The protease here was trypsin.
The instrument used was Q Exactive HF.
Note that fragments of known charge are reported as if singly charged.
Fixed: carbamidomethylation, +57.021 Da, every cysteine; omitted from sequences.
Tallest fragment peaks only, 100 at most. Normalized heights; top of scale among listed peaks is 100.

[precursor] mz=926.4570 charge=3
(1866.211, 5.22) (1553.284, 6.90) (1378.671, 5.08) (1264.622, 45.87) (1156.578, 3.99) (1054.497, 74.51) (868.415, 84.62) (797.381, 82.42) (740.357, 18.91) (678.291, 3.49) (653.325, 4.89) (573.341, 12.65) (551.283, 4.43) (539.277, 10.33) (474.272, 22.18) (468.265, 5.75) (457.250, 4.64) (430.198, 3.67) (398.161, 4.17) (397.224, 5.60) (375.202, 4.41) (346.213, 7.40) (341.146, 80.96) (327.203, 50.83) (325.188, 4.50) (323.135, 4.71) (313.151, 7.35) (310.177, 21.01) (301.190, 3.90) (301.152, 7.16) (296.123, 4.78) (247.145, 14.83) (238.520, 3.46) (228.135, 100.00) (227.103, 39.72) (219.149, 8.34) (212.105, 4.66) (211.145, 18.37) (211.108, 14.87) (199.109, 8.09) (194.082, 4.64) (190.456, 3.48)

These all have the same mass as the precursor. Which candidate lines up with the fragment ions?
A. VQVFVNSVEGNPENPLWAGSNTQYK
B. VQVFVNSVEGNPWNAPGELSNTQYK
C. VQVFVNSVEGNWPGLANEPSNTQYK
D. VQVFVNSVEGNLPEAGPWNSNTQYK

Choose A, VQVFVNSVEGNPENPLWAGSNTQYK.

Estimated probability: 99%
Assignments:
m/z 199.109: int. PE-CO
m/z 211.108: b2-NH3
m/z 211.145: int. PL
m/z 212.105: int. NP
m/z 219.149: int. VF-CO
m/z 227.103: int. PE
m/z 228.135: b2
m/z 247.145: int. VF
m/z 301.152: int. VNS
m/z 310.177: y2
m/z 323.135: int. NPE-H2O
m/z 325.188: int. NPL
m/z 327.203: b3
m/z 341.146: int. NPE
m/z 346.213: int. VFV
m/z 375.202: int. QVF
m/z 397.224: int. PLW
m/z 474.272: b4
m/z 539.277: y4
m/z 551.283: int. PENPL
m/z 573.341: b5
m/z 653.325: y5
m/z 740.357: y6
m/z 797.381: y7
m/z 868.415: y8
m/z 1054.497: y9
m/z 1264.622: y11
m/z 1378.671: y12